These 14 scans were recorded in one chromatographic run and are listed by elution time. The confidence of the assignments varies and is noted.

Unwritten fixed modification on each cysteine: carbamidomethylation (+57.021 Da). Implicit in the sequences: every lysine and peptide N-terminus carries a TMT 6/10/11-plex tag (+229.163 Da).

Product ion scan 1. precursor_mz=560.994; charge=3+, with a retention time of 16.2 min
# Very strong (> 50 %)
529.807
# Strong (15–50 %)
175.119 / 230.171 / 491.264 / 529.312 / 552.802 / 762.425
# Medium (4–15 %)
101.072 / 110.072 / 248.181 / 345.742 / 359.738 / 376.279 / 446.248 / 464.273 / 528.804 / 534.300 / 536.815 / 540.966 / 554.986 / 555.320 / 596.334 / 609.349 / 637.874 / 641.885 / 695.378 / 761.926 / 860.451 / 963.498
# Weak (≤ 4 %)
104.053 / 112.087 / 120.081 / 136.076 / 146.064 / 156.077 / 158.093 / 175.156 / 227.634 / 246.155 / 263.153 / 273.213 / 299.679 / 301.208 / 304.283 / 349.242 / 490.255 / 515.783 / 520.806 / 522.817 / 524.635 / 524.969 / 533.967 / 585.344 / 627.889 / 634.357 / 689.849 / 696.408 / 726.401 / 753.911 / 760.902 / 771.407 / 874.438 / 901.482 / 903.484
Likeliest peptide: MKPQEPIHSR (confidence 0.99)
Chemical formula: C68[13C]8H127N19[15N]2O19S
Cleavages seen: 5 of 9
Protein: Phosphatidylinositol-3,5-bisphosphate 3-phosphatase MTMR2 (Mtmr2, A6JN73)
What each peak is:
ion	m/z
imm Q	101.07
imm M	104.05
imm H	110.07
imm R-NH3	112.09
y1-NH3+	158.09
y1+	175.12
intact tag	230.17
b2++	359.74
b5++	536.82
prec-H2O+++	554.99
prec-NH3+++	555.32
b6++	585.34
y5+	609.35
b7++	641.89
y8+	963.50

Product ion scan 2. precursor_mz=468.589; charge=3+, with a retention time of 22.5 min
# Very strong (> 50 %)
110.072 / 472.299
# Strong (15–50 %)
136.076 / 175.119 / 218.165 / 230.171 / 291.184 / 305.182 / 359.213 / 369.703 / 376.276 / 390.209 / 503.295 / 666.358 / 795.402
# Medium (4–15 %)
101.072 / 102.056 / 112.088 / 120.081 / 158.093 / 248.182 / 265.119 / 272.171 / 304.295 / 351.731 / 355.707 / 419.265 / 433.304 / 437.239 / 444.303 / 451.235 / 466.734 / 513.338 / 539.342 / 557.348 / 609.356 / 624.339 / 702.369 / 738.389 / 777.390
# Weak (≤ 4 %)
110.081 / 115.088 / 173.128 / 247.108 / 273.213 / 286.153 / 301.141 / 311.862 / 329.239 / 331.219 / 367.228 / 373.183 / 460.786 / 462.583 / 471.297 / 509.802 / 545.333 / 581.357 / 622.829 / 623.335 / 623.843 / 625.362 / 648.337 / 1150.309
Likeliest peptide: EIHEYLSQR (confidence 0.99)
Chemical formula: C59[13C]4H99N16[15N]O19
Cleavages seen: 7 of 8
What each peak is:
ion	m/z
imm Q	101.07
imm E	102.06
imm H	110.07
imm R-NH3	112.09
imm Y	136.08
y1-NH3+	158.09
y1+	175.12
intact tag	230.17
y2-NH3+	286.15
b3++	305.18
a1+	331.22
b1+	359.21
b4++	369.70
y3-NH3+	373.18
y3+	390.21
a2+	444.30
b5++	451.24
prec-H2O+++	462.58
y7++	466.73
b2+	472.30
y4+	503.30
a3+	581.36
b3+	609.36
y5+	666.36
y6-H2O+	777.39
y6+	795.40

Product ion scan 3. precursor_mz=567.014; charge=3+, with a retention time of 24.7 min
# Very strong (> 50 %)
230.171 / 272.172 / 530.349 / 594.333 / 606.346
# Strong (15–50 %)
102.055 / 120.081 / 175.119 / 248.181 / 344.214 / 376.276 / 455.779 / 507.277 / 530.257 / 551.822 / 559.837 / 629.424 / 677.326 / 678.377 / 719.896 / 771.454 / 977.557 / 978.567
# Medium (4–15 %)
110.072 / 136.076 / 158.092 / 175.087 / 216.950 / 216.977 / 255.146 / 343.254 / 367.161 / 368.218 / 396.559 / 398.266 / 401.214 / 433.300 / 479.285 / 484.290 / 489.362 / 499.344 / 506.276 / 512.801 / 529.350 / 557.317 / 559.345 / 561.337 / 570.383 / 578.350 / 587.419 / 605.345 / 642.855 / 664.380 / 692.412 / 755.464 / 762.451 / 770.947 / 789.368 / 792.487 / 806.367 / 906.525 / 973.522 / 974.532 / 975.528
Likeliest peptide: KAHDNWLK (confidence 0.90)
Chemical formula: C70[13C]12H130N17[15N]3O18
Cleavages seen: 5 of 7
Protein: MIA SH3 domain ER export factor 3 (Mia3, A0ABK0LMS4)
What each peak is:
ion	m/z
imm H	110.07
intact tag	230.17
y1+	376.28
b3++	398.27
b4++	455.78
y2+	489.36
b5++	512.80
prec-NH3+++	561.34

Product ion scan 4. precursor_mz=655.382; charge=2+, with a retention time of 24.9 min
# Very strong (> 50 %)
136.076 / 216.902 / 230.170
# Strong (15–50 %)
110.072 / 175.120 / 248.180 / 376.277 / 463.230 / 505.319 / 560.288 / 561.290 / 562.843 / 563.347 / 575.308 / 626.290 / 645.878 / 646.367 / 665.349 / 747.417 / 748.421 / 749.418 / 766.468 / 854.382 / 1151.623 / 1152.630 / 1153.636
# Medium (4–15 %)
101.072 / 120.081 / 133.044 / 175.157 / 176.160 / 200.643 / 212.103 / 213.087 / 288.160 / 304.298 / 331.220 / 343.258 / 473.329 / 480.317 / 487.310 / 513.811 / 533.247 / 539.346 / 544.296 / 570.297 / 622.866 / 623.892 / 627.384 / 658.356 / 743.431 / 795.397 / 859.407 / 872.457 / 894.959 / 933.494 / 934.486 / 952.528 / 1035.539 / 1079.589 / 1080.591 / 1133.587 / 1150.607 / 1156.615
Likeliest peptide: GAADNIYK (confidence 0.95)
Chemical formula: C53[13C]8H98N12[15N]2O17
Cleavages seen: 4 of 7
Protein: DNA mismatch repair protein (Msh3, A0ABK0LER1)
What each peak is:
ion	m/z
imm Y	136.08
intact tag	230.17
y1+	376.28
y2+	539.35
b4+	544.30
y4+	766.47
b7+	934.49
y6+	952.53
Probably co-isolated: TPM(+15.99)YGSQTPMYGSGSR/3 at m/z 655.64, with y1+ 175.12, y5+ 463.23, b3+ 575.31, y6+ 626.29, b5+ 795.40, y8+ 854.38

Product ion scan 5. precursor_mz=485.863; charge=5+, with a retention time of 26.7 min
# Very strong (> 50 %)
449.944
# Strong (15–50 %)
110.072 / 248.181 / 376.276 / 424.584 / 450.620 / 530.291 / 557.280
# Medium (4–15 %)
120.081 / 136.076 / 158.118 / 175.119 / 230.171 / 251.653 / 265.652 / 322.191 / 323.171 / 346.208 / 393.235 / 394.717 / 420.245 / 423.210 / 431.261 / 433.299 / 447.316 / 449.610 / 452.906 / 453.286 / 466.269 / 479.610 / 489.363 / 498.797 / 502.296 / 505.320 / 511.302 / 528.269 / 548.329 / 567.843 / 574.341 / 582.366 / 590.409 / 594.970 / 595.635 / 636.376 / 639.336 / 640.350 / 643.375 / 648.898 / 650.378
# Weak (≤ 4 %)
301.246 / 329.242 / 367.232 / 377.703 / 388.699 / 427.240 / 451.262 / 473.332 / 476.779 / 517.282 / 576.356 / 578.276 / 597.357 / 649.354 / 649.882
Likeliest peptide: YHLLSPEDREELAGGTRPR (confidence 0.90)
Chemical formula: C102[13C]4H170N31[15N]O33
Cleavages seen: 8 of 18
What each peak is:
ion	m/z
imm H	110.07
imm Y	136.08
y1+	175.12
intact tag	230.17
b2++	265.65
b3++	322.19
b1+	393.24
y12+++	452.91
a2+	502.30
y4-H2O+	511.30
y14+++	528.27
b2+	530.29
y15+++	557.28
b13+++	594.97
b3+	643.38

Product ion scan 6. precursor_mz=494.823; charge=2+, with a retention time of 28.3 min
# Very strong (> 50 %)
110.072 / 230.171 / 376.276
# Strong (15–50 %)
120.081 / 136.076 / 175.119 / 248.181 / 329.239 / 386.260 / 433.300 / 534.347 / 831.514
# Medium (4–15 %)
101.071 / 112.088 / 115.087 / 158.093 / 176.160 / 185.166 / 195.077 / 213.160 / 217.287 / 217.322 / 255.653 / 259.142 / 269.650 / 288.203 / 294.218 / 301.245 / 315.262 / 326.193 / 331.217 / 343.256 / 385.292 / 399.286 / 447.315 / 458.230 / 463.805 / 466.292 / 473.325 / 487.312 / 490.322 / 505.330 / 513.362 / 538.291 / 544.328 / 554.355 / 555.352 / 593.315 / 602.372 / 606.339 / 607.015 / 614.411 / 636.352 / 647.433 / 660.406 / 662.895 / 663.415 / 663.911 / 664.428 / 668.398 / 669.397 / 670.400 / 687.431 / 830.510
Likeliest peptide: VLATVTR (confidence 0.90)
Chemical formula: C41[13C]4H82N11[15N]O12
Cleavages seen: 4 of 6
Protein: Y+L amino acid transporter 2 (Slc7a6, D3ZMM8)
What each peak is:
ion	m/z
imm R-NH3	112.09
y1-NH3+	158.09
y1+	175.12
intact tag	230.17
y2-NH3+	259.14
a1+	301.25
b1+	329.24
b3+	513.36
b4+	614.41
y6+	660.41

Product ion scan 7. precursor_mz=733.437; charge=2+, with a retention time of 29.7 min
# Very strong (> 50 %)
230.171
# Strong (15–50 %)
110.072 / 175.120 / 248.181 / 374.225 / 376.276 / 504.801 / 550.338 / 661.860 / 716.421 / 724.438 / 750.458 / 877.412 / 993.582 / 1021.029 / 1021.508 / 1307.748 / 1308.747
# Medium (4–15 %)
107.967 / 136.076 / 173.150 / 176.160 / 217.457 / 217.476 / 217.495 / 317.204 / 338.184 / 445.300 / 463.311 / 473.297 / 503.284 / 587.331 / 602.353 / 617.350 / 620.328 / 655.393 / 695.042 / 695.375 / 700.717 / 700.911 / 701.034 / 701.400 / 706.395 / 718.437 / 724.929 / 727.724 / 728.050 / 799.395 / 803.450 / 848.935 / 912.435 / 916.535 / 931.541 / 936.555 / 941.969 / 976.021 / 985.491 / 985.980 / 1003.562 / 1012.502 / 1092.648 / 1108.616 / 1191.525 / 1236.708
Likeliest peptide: GSVGSVSLSSK (confidence 0.99)
Chemical formula: C57[13C]8H114N14[15N]2O21
Cleavages seen: 9 of 10
Protein: EFR3 homolog A (Efr3a, A0ABK0LXL3)
What each peak is:
ion	m/z
intact tag	230.17
b2+	374.23
y1+	376.28
a3+	445.30
y2+	463.31
b3+	473.30
y3+	550.34
b5+	617.35
b6+	716.42
prec-H2O++	724.44
prec-NH3++	724.93
y5+	750.46
b7+	803.45
b8+	916.54
y7+	936.56
y8+	993.58
b9+	1003.56
y9+	1092.65

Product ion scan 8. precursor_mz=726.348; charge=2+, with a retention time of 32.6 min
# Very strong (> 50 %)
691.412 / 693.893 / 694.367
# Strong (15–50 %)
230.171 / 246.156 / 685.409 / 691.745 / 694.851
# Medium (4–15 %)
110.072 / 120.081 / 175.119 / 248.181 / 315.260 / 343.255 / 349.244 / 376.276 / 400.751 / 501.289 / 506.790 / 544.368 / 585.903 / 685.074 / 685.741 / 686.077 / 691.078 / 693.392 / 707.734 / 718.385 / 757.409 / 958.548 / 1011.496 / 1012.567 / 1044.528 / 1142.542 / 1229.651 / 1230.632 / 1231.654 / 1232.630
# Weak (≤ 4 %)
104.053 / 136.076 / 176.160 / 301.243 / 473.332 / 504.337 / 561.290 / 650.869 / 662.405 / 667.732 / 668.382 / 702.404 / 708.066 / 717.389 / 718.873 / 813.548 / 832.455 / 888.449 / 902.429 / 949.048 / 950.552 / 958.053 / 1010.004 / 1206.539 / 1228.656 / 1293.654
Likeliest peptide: FM(+15.99)TTAMYDAR (confidence 0.30); or FMTTAM(+15.99)YDAR (confidence 0.30)
The site of the modification is ambiguous.
What each peak is for the leading candidate:
ion	m/z
imm M	104.05
imm F	120.08
imm Y	136.08
y1+	175.12
intact tag	230.17
y2+	246.16
a1+	349.24
b8-CH4SO+	1142.54
b8+	1206.54

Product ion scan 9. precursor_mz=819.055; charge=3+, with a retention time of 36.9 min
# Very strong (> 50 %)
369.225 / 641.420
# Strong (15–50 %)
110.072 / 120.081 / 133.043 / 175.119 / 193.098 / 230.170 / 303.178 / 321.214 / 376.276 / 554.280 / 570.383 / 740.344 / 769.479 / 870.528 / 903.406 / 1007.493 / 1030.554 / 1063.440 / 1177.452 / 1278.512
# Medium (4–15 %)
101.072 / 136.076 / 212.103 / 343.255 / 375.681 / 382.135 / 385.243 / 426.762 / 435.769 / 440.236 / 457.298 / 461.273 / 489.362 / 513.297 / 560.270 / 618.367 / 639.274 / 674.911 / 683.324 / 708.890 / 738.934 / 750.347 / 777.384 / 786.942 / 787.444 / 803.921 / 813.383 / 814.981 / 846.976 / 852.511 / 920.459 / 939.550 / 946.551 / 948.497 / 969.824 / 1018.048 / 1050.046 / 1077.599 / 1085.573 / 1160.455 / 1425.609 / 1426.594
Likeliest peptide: LNLAQTCFTNCYGENHQR (confidence 0.99)
Chemical formula: C100[13C]4H160N31[15N]O33S2
Cleavages seen: 15 of 17
Protein: Negative regulator of ubiquitin-like proteins 1 (Nub1, A0ABK0LZ87)
What each peak is:
ion	m/z
imm Q	101.07
imm H	110.07
imm F	120.08
imm C(cam)	133.04
imm Y	136.08
y1+	175.12
intact tag	230.17
y2+	303.18
b1+	343.26
y3+	440.24
b2+	457.30
y4+	554.28
b3+	570.38
b4+	641.42
y5+	683.32
y6+	740.34
b5+	769.48
prec-NH3+++	813.38
b6-H2O+	852.51
b6+	870.53
y7+	903.41
b7+	1030.55
y8+	1063.44
y9-NH3+	1160.46
y11+	1425.61

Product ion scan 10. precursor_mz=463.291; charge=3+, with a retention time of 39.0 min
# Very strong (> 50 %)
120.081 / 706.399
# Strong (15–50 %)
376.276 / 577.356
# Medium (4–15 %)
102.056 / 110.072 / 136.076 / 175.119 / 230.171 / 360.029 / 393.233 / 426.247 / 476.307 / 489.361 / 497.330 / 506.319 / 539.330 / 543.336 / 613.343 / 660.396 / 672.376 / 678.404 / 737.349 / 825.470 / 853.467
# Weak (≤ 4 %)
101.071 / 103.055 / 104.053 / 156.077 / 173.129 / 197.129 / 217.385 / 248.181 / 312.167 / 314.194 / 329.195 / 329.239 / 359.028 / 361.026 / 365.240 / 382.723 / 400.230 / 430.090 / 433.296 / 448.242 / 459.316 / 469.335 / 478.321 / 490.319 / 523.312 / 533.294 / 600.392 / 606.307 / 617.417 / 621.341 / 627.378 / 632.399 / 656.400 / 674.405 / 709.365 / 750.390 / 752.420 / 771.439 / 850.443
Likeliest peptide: ALEEVQLK (confidence 0.85); or VDLDVAGLK (confidence 0.05)
Different peptides fit this precursor.
Chemical formula: C57[13C]8H112N12[15N]2O18
Cleavages seen: 5 of 7
Protein: ATP-binding cassette subfamily C member 4 (Abcc4, F1M3J4)
What each peak is for the leading candidate:
ion	m/z
imm Q	101.07
imm E	102.06
intact tag	230.17
y1+	376.28
y2+	489.36
b3+	543.34
y3-NH3+	600.39
y3+	617.42
b4+	672.38
b5+	771.44

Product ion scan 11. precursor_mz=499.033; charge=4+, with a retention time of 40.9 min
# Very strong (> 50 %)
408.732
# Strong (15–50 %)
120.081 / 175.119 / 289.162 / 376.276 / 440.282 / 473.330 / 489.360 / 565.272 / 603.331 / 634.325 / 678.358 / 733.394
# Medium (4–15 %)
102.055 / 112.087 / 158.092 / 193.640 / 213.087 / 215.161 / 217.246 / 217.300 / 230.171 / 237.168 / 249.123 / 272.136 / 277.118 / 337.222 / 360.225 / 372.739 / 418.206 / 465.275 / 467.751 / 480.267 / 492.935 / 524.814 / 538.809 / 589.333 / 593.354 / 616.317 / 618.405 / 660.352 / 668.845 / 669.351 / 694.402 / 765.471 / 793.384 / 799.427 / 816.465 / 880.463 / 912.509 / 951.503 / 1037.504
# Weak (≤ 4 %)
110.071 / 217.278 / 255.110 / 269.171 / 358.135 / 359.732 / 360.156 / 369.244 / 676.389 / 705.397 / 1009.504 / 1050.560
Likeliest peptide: SYLTEQVNQDLPK (confidence 0.90)
Chemical formula: C83[13C]8H147N19[15N]2O28
Cleavages seen: 7 of 12
What each peak is:
ion	m/z
imm E	102.06
intact tag	230.17
y2++	237.17
y1+	376.28
y2+	473.33
b2+	480.27
b3+	593.35
b4-H2O+	676.39
b4+	694.40
b6+	951.50
b7+	1050.56
Probably co-isolated: RAPFDLFENR/3 at m/z 498.61, with y1+ 175.12, y2+ 289.16, y3+ 418.21, y4+ 565.27, y5+ 678.36, y6+ 793.38, y8+ 1037.50

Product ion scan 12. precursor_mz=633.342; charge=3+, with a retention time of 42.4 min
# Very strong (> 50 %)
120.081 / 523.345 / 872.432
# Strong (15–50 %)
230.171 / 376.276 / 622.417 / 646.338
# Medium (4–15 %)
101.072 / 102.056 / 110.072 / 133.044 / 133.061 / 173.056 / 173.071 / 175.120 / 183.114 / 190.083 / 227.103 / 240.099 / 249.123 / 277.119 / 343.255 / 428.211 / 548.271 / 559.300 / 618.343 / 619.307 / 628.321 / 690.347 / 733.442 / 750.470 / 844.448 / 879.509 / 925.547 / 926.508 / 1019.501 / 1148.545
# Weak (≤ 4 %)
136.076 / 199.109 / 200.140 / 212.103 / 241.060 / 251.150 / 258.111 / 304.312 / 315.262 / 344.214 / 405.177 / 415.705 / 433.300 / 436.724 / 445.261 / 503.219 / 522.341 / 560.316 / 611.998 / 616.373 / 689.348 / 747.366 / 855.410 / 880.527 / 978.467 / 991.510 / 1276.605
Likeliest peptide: NTNSPEFEQVFK (confidence 0.99)
Chemical formula: C80[13C]8H134N18[15N]2O26
Cleavages seen: 10 of 11
Protein: Coiled-coil and C2 domain-containing protein 1B (Cc2d1b, Q5FVK6)
What each peak is:
ion	m/z
imm Q	101.07
imm E	102.06
imm F	120.08
int PE-CO	199.11
int PE	227.10
intact tag	230.17
int EQ-H2O	240.10
int EF-CO	249.12
int EQ	258.11
int EF	277.12
b1+	344.21
y1+	376.28
int FEQ	405.18
b2+	445.26
y2+	523.35
b3+	559.30
a4+	618.34
y3+	622.42
b4-H2O+	628.32
b4+	646.34
y4-NH3+	733.44
y4+	750.47
b6-NH3+	855.41
b6+	872.43
y5+	879.51
a7+	991.51
b7+	1019.50
b8+	1148.55
b9+	1276.61

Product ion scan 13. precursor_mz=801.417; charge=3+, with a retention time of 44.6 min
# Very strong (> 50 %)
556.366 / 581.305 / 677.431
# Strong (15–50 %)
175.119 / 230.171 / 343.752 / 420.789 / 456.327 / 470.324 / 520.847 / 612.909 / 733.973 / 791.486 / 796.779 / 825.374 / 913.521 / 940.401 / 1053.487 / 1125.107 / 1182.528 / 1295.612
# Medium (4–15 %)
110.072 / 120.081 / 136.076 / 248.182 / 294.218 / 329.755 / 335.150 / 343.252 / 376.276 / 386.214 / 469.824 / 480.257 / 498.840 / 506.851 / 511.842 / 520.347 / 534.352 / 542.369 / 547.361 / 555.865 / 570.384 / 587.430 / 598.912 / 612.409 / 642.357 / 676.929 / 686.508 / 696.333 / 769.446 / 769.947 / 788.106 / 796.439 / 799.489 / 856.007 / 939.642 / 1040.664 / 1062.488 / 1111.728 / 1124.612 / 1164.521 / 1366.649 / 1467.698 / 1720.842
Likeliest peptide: LQNTLIQYHSIEEDQWR (confidence 0.90)
Chemical formula: C104[13C]4H165N28[15N]O33
Cleavages seen: 4 of 16
Protein: StAR-related lipid transfer protein 4 (Stard4, D3Z9I9)
What each peak is:
ion	m/z
imm H	110.07
imm Y	136.08
y1+	175.12
intact tag	230.17
b1+	343.25
b5+	799.49
y8+	1062.49
y9-NH3+	1182.53

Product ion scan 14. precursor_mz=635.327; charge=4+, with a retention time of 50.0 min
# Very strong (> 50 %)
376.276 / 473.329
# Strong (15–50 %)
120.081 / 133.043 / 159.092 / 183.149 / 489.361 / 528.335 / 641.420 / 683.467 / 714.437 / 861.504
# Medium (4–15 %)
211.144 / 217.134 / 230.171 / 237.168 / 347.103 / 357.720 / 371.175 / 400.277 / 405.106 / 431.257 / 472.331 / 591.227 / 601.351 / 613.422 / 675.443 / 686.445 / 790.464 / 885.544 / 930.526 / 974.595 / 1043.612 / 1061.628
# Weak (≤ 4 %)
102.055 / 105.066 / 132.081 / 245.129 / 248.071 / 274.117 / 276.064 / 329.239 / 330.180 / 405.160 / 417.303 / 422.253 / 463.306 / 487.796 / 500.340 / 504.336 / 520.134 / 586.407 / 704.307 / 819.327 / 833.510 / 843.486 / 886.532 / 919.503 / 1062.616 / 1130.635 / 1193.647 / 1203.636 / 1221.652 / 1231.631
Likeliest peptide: VAQIPFCGEIDCEDWIK (confidence 0.99)
Chemical formula: C108[13C]8H178N24[15N]2O33S2
Cleavages seen: 11 of 16
What each peak is:
ion	m/z
imm E	102.06
imm F	120.08
imm C(cam)	133.04
imm W	159.09
int IP-CO	183.15
int IP	211.14
int PF-CO	217.13
intact tag	230.17
int PF	245.13
int DC-CO	248.07
int DC	276.06
b1+	329.24
int CGE	347.10
y1+	376.28
b2+	400.28
int DCE	405.11
int PFC	405.16
y2-NH3+	472.33
y2+	489.36
a3+	500.34
int DCED	520.13
b3+	528.34
int PFCGE	591.23
a4+	613.42
b4+	641.42
y3+	675.44
int PFCGEI	704.31
y4+	790.46
b6+	885.54
y5+	919.50
a9+	1203.64
b9+	1231.63

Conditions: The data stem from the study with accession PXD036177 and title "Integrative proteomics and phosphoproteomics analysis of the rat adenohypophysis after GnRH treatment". Derived from Rattus norvegicus. Conditions of this sample: material: adenohypophysis; multiplexed conditions: negative control and GnRH (gonadorelin) treated. Digestion enzyme: trypsin. MS/MS on Q Exactive HF, fragmentation by HCD.